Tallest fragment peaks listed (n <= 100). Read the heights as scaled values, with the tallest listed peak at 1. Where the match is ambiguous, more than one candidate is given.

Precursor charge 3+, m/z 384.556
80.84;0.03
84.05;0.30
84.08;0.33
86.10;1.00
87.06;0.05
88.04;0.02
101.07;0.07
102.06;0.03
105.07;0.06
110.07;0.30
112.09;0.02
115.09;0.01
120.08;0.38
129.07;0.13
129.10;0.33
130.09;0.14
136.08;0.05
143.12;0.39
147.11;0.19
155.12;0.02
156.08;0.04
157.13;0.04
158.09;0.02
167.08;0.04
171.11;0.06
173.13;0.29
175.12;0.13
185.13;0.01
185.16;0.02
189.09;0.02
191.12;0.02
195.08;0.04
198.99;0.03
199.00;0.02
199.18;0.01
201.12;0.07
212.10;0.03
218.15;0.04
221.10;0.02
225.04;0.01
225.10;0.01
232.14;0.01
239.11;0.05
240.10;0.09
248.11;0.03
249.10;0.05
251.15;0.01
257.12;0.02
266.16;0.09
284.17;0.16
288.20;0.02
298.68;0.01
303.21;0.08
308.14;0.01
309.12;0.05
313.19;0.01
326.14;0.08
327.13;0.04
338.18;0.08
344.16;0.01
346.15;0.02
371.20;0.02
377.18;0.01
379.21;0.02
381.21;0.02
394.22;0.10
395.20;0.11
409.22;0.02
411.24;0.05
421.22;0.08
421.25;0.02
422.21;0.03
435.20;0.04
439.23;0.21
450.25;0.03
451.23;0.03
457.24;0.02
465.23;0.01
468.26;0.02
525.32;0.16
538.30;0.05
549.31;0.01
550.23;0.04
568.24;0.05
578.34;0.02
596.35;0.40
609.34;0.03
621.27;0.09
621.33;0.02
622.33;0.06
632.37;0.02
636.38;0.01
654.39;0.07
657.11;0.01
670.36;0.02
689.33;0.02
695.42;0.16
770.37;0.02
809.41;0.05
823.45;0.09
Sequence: QQSIVALQHK, probability 0.99
Modifications: none; Molecular formula: C50H86N16O15; Calculated monoisotopic mass: 1150.6459 Da; Backbone bonds with an ion: 7 of 9; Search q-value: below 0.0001; Protein: Ubiquitin carboxyl-terminal hydrolase (G4LXM5); Precursor neutral mass: 1150.646 Da
Explained peaks:
y_1 +K: 147.11
y_2 +H: 284.17
y_4 +LQ: 525.32
y_5 +A: 596.35
y_5^2+: 298.68
y_6 +V: 695.42
b_2 +QQ: 257.12
b_3 +S: 344.16
b_4 +I: 457.24
y_1-H2O: 129.10
y_1-NH3: 130.09
y_2-H2O: 266.16
y_3-H2O: 394.22
y_3-NH3: 395.20
b_2-H2O: 239.11
b_2-NH3: 240.10
b_3-H2O: 326.14
b_3-NH3: 327.13
b_4-H2O: 439.23
b_5-H2O: 538.30
b_6-H2O: 609.34
a_1: 101.07
int(VA-CO): 143.12
int(AL-CO): 157.13
int(VA): 171.11
int(SI-CO): 173.13
int(AL): 185.13
int(SI): 201.12
int(ALQ): 313.19
int(LQH): 379.21
int(ALQH): 450.25
imm(Q-NH3): 84.05
imm(K-NH3): 84.08
imm(L/I): 86.10
imm(H): 110.07

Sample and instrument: The sample is from Schistosoma mansoni. Sample conditions: material: esophageal fragment; time: adult, 45 days after mouse infection. Peptides were produced with trypsin as the protease.